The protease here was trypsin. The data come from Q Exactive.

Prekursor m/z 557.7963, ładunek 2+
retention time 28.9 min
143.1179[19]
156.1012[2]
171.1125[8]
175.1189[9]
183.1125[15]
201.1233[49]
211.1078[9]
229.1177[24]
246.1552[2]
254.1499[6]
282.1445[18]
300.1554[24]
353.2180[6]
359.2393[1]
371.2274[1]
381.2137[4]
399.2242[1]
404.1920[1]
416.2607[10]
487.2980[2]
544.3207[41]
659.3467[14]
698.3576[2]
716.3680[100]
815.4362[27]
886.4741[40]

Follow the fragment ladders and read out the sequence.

Precursor m/z = 557.7963, charge = 2+, neutral mass = 1113.578 Da.

From the C-terminus, the y series, with water plus one proton (19.018) as its origin:
y1 175.1189: +156.1011 = R
y2 246.1552: +71.0363 = A
y3 359.2393: +113.0841 = L/I
y4 416.2607: +57.0214 = G
y5 487.2980: +71.0373 = A
y6 544.3207: +57.0227 = G
y7 659.3467: +115.0260 = D
y8 716.3680: +57.0213 = G
y9 815.4362: +99.0682 = V
y10 886.4741: +71.0379 = A
MH+ minus the last y ion: 228.11 = a gap that could be D + L/I, or E + V, or M + P

b ions: N-terminus first, starting mass one proton (1.007):
b2 229.1177: +228.1104 = a gap that could be D + L/I, or E + V, or M + P
b3 300.1554: +71.0377 = A
b4 399.2242: +99.0688 = V

From these steps alone: [228.1104]AVGDGAGLAR. I and L are not distinguished.

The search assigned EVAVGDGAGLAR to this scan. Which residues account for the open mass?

228.1104: EV, 228.111 by calculation
Peptide mass: 1113.578 Da (calculated).

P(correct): 99%
Fragment assignments: y1 at 175.12 | y2 at 246.16 | y3 at 359.24 | y4 at 416.26 | y5 at 487.30 | y6 at 544.32 | y7 at 659.35 | y8 at 716.37 | y9 at 815.44 | y10 at 886.47 | b2 at 229.12 | b3 at 300.16 | b4 at 399.22 | y8-18 at 698.36 | b2-18 at 211.11 | b3-18 at 282.14 | b4-18 at 381.21 | a2 at 201.12 | a4 at 371.23 | VA-28 internal at 143.12 | VA internal at 171.11